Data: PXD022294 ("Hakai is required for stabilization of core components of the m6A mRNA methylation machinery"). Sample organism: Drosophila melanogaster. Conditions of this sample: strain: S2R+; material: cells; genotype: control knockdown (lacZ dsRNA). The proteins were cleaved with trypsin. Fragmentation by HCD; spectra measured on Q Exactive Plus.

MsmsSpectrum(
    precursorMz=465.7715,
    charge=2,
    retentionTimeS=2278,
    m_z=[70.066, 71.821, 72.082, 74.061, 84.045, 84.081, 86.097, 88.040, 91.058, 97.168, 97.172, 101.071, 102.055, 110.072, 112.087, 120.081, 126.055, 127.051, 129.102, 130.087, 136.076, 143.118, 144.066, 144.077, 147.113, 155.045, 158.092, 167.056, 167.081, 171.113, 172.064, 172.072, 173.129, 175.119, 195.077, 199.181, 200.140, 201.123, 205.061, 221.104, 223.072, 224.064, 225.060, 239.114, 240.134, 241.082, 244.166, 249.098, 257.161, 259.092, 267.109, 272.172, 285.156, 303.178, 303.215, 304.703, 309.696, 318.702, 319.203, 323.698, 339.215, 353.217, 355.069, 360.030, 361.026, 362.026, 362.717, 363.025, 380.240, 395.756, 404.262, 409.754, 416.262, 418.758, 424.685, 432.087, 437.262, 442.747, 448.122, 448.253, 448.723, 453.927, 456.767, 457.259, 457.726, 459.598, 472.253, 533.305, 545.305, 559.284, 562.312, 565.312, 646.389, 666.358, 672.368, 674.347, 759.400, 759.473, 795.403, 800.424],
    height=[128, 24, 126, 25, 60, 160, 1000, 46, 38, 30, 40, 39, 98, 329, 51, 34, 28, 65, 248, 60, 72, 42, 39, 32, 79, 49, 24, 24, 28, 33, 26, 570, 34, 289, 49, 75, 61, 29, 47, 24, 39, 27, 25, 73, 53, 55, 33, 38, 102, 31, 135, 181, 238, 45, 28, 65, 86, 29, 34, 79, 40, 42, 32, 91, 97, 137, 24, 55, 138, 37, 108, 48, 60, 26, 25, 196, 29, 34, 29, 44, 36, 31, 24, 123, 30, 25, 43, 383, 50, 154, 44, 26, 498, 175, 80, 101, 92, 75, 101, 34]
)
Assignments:
mz,ion
86.10,imm(L/I)
172.07,b2
646.39,y5
533.31,y4
175.12,y1
285.16,b3
84.08,imm(K-NH3)
380.24,y6++
457.26,parent-NH3++
404.26,y3
257.16,a3
102.06,imm(E)
323.70,y5++
759.47,y6
84.05,imm(E-H2O)
112.09,imm(R-NH3)
155.05,b2-NH3
144.08,a2
437.26,y7++
303.22,y2
74.06,imm(T)
456.77,parent-H2O++
158.09,y1-NH3
Likeliest peptide: GNILETKR (0.99)
Calculated mass: 929.5294 Da
Precursor error: -1.1 ppm
Backbone bonds with an ion: 7 of 7
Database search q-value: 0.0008
Protein match: TEP1-F (Tep4, M9PDR0)
Protein positions: 555-562
Observed mass: 929.528 Da
Order not fixed by the main ion series: none